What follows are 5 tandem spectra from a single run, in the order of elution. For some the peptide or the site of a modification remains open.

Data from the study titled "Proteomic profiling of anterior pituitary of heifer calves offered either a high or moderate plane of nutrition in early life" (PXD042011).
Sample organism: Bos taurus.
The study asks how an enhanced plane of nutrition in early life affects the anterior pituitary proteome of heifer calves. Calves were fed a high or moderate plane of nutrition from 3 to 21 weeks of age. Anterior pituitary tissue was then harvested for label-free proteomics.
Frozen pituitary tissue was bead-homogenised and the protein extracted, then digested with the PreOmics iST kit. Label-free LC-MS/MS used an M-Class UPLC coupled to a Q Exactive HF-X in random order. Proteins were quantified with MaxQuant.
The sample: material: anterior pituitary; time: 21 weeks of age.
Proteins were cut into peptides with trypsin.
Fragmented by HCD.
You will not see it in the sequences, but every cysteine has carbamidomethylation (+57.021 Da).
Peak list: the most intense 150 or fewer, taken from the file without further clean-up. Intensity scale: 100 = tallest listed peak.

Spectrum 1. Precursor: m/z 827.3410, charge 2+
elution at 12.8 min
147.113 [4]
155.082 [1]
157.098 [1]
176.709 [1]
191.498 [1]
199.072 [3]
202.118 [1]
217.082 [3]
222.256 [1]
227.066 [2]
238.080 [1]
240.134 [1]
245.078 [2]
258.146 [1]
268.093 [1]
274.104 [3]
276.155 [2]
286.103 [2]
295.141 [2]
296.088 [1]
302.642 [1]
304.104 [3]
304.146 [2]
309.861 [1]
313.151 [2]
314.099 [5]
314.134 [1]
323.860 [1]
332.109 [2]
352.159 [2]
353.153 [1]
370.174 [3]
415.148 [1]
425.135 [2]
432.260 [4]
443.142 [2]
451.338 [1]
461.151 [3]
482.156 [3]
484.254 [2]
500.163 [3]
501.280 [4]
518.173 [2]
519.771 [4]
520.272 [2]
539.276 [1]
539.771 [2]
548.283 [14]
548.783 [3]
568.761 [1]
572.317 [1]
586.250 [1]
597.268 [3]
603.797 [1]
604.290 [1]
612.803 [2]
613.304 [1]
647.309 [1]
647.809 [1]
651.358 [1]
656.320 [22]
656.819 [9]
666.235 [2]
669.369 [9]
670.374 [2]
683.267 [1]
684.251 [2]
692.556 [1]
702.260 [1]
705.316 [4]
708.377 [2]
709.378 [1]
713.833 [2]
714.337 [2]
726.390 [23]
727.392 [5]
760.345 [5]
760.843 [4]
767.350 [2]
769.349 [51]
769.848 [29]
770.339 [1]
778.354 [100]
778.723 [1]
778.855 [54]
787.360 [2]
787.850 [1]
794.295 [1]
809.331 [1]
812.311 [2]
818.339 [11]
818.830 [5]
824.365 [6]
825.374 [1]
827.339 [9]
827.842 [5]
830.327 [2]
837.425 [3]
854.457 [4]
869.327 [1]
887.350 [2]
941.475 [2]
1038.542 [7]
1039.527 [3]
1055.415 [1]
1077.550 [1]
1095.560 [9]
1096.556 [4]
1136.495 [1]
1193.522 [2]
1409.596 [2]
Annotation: 147.113 = y1 +K; 276.155 = y2 +E; 432.260 = y3 +R; 767.350 = y6 +PAS(+79.97); 824.365 = y7 +G; 1136.495 = y10 +PSQ; 568.761 = y10 2+; 1193.522 = y11 +G; 597.268 = y11 2+; 1409.596 = y13 +SE; 705.316 = y13 2+; 245.078 = b2 +ED; 332.109 = b3 +S; 461.151 = b4 +E; 518.173 = b5 +G; 702.260 = b7 +PS; 830.327 = b8 +Q; 887.350 = b9 +G; 1055.415 = b11 +PA; 258.146 = y2-H2O; 501.280 = y4-H3PO4; 572.317 = y5-H3PO4; 669.369 = y6-H3PO4; 726.390 = y7-H3PO4; 854.457 = y8-H3PO4; 941.475 = y9-H3PO4; 1038.542 = y10-H3PO4; 519.771 = y10-H3PO4 2+; 1095.560 = y11-H3PO4; 548.283 = y11-H3PO4 2+; 612.803 = y12-H3PO4 2+; 656.320 = y13-H3PO4 2+; 713.833 = y14-H3PO4 2+; 227.066 = b2-H2O; 314.099 = b3-H2O; 443.142 = b4-H2O; 500.163 = b5-H2O; 684.251 = b7-H2O; 812.311 = b8-H2O; 869.327 = b9-H2O; 217.082 = a2; 778.354 = p-H3PO4 2+; 818.339 = p-H2O 2+; 818.830 = p-NH3 2+; 827.339 = p 2+; 155.082 = internal GP; 274.104 = internal SEG; 295.141 = internal PSQ-H2O; 313.151 = internal PSQ; 370.174 = internal GPSQ; 520.272 = y10-H3PO4 2+ M+1; 548.783 = y11-H3PO4 2+ M+1; 613.304 = y12-H3PO4 2+ M+1; 656.819 = y13-H3PO4 2+ M+1; 670.374 = y6-H3PO4 M+1; 714.337 = y14-H3PO4 2+ M+1; 727.392 = y7-H3PO4 M+1; 778.855 = p-H3PO4 2+ M+1; 825.374 = y7 M+1; 827.842 = p 2+ M+1; 1096.556 = y11-H3PO4 M+1
Candidate sequences:
* EDSEGPSQGPAS(+79.97)REK - near certain
Molecular formula: C62H101N20O31P
Precursor neutral mass: 1652.667 Da

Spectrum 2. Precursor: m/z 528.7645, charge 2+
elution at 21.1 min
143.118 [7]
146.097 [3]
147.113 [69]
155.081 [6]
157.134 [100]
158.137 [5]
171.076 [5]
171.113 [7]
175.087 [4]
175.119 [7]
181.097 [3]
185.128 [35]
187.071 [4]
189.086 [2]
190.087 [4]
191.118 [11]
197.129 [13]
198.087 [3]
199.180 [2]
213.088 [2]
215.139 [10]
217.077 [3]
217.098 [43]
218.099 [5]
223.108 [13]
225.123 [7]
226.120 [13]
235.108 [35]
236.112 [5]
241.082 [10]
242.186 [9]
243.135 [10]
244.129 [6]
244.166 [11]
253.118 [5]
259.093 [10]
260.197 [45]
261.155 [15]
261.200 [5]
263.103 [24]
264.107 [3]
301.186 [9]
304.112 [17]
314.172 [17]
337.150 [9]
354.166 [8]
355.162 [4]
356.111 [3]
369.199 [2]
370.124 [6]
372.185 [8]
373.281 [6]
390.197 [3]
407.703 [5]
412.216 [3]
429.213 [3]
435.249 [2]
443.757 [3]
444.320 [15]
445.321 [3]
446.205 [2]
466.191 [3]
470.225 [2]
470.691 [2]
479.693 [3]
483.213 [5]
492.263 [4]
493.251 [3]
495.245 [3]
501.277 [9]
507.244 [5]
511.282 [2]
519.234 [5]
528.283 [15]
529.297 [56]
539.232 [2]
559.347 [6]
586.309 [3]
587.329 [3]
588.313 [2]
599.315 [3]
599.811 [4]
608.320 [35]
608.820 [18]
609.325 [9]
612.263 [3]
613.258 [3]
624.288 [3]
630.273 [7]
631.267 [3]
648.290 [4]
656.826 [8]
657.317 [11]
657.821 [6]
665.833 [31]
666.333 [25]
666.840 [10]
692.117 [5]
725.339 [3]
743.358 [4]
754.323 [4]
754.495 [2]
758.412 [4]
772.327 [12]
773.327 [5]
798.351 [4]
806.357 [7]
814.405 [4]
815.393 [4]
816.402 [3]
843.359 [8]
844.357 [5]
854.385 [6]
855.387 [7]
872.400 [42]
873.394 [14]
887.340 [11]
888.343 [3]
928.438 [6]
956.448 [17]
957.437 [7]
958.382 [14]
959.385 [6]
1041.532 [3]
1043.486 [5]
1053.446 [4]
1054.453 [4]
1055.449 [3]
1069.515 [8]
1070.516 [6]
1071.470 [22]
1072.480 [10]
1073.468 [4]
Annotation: 147.113 = y1 +K; 261.155 = y2 +N; 372.185 = y3 +E(-18.01); 630.273 = y5 +EE; 743.358 = y6 +I; 872.400 = y7 +E; 493.251 = y8 2+ +I; 185.128 = b2 +AI; 314.172 = b3 +E; 244.129 = y2-NH3; 355.162 = y3-NH3; 612.263 = y5-H2O; 854.385 = y7-H2O; 157.134 = a2; 370.124 = internal EEE(-18.01); 158.137 = a2 M+1
Candidate sequences:
* AIEIEEE(-18.01)NK - toss-up
* AIEIE(-18.01)EENK - long shot
* AIEIEE(-18.01)ENK - long shot
Too few site-determining ions to place the modification firmly.
Precursor neutral mass: 1055.514 Da

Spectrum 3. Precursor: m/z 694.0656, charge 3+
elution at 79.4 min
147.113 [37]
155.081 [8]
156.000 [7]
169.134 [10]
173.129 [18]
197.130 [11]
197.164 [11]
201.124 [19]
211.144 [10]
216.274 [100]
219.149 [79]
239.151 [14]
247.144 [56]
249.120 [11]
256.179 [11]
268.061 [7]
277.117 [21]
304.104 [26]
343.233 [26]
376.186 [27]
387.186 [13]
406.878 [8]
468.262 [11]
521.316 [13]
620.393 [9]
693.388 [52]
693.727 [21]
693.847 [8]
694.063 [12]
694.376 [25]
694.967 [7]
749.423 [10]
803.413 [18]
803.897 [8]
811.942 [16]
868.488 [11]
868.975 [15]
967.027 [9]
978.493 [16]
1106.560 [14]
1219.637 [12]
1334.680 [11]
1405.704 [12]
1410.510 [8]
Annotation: 147.113 = y1 +K; 343.233 = y3 +PV; 256.179 = b2 +VR; 468.262 = b4 +PD; 811.942 = b13 2+; 868.488 = b14 2+ +I; 239.151 = b2-NH3; 803.413 = b13-NH3 2+
Candidate sequences:
* VRPDTIIQVWREEIPVK at M+2 - very likely
Molecular formula: C95H156N26O26
Precursor neutral mass: 2079.175 Da (M+2 peak)

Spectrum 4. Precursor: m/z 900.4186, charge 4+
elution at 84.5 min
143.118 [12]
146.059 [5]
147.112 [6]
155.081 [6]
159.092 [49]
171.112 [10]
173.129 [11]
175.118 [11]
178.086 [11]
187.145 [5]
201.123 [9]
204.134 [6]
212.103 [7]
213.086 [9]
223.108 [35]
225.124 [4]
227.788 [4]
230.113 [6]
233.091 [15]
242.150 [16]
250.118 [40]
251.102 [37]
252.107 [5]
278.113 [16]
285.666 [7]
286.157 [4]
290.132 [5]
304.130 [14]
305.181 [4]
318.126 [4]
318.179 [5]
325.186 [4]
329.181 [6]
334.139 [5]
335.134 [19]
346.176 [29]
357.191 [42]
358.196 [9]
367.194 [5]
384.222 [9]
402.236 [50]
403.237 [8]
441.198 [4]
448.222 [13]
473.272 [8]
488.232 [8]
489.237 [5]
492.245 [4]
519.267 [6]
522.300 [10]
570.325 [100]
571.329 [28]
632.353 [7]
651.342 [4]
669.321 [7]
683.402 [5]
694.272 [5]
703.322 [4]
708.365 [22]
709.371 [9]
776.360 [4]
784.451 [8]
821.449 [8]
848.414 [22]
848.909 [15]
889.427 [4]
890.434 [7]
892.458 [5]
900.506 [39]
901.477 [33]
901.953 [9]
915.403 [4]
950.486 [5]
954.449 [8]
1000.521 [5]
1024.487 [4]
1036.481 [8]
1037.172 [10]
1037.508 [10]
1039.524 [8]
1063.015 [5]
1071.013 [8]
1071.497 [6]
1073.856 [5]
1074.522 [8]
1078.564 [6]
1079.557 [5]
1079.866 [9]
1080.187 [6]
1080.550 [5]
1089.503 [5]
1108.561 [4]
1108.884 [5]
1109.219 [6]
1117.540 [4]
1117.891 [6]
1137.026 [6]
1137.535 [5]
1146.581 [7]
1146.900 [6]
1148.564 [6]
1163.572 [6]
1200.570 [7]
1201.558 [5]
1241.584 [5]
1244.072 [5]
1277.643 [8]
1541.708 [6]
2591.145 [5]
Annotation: 175.118 = y1 +R; 522.300 = y4 +YLA; 651.342 = y5 +E; 708.365 = y6 +G; 821.449 = y7 +L; 950.486 = y8 +E; 776.360 = y13 2+; 954.449 = y16 2+ +ENL; 1071.497 = y18 2+ +AY; 1137.026 = y19 2+ +M; 171.112 = b2 +AV; 357.191 = b3 +W; 488.232 = b4 +M; 346.176 = y6-NH3 2+; 143.118 = a2; 441.198 = internal PDVE; 159.092 = W immonium; 358.196 = b3 M+1; 489.237 = b4 M+1; 709.371 = y6 M+1; 1137.535 = y19 2+ M+1
Candidate sequences:
* AVWMPDVENRQMAYENLN(+0.98)DKDQELGEYLAR - likely
* AVWMPDVENRQMAYEN(+0.98)LNDKDQELGEYLAR - long shot
Too few site-determining ions to place the modification firmly.
Precursor neutral mass: 3597.645 Da

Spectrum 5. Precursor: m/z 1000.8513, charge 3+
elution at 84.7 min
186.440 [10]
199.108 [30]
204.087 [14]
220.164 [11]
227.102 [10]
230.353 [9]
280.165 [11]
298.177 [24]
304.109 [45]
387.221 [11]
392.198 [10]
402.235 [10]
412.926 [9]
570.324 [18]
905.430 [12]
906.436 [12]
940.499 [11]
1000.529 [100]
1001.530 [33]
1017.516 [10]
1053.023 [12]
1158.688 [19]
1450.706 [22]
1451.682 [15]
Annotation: 905.430 = y8; 1450.706 = y13; 1017.516 = y19 2+; 199.108 = b2 +TP; 298.177 = b3 +V; 280.165 = b3-H2O; 906.436 = y8 M+1
Candidate sequences:
* TPVPETNLLGNTPTIPFTSLPSRDESSK at M+2 - toss-up
Precursor neutral mass: 2999.532 Da (M+2 peak)